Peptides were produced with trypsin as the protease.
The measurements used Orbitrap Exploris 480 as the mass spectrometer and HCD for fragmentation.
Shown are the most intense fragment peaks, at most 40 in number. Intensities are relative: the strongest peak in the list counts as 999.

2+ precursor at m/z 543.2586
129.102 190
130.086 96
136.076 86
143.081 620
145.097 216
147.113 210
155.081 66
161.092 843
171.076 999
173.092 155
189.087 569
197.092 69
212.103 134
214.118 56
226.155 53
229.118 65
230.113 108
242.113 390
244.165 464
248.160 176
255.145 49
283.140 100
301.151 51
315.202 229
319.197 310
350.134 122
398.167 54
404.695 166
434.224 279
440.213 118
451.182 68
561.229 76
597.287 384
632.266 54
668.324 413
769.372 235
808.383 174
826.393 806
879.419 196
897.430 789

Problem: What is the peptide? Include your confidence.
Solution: STAGTAYDATK (almost certain)

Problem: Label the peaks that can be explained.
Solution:
b2-H2O	171.076
a2	161.092
y8	826.393
y9	897.430
b2	189.087
y6	668.324
b3-H2O	242.113
y5	597.287
y3	319.197
y4	434.224
y7	769.372
int(TA-CO)	145.097
y1	147.113
y9-H2O	879.419
y1-H2O	129.102
y2	248.160
y8-H2O	808.383
y8-H2O++	404.695
int(TA)	173.092
int(TAG-H2O)	212.103
int(AYD)	350.134
y9-H2O++	440.213
int(TAG)	230.113
y1-NH3	130.086
imm(Y)	136.076
int(TAYD)	451.182
int(TA-H2O)	155.081
int(AGTA)	301.151

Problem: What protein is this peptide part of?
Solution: Rhodanese domain-containing protein (Mp_6g00590, A0AAF6BM43), residues 101 to 111 (shared; other genes: 1).

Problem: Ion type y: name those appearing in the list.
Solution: y1, y2, y3, y4, y5, y6, y7, y8 and y9.

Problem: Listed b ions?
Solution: b2.

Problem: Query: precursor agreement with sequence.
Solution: Error in ppm: -0.9 (calculated m/z 543.2591).